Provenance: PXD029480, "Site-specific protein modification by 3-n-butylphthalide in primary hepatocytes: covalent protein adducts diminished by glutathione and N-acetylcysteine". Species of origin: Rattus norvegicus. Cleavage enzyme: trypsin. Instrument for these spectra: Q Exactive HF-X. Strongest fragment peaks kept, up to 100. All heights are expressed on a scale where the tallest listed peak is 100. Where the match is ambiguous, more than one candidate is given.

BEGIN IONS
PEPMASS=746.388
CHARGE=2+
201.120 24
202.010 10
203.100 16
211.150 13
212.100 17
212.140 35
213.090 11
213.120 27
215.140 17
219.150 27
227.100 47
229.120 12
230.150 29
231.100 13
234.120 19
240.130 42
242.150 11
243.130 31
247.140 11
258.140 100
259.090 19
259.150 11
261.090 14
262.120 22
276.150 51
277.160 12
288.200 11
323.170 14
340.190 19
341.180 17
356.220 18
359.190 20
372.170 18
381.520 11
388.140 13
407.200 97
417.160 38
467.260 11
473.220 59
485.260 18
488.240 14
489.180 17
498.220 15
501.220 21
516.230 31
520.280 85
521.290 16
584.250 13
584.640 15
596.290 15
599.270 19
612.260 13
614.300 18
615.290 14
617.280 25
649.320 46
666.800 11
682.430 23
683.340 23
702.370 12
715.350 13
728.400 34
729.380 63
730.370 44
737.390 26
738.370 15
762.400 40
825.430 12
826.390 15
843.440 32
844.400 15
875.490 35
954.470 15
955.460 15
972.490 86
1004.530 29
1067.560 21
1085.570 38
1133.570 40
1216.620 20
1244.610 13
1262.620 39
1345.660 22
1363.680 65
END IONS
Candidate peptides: {"KTEEELLEIMEK": "50%", "KTEEEILEIMEK": "50%"}
Mass alone cannot separate the I and L versions.
Neutral mass: 1490.761 Da
Explained peaks for the first candidate:
b2-H2O 212.140
b2-NH3 213.120
b2 230.150
y2-H2O 258.140
int. EE 259.090
int. ME 261.090
y2 276.150
b3-H2O 341.180
int. ELL 356.220
b3 359.190
y3 407.200
int. EELL 485.260
b4 488.240
int. TEEE 489.180
int. EEEL 501.220
y4 520.280
b5-H2O 599.270
b5 617.280
y5 649.320
a6 702.370
b6 730.370
precursor-H2O 2+ 737.390
y6 762.400
b7-H2O 825.430
b7 843.440
y7 875.490
b8-H2O 954.470
b8-NH3 955.460
b8 972.490
y8 1004.530
b9-H2O 1067.560
b9 1085.570
y9 1133.570
b10 1216.620
y10-H2O 1244.610
y10 1262.620
b11 1345.660
y11 1363.680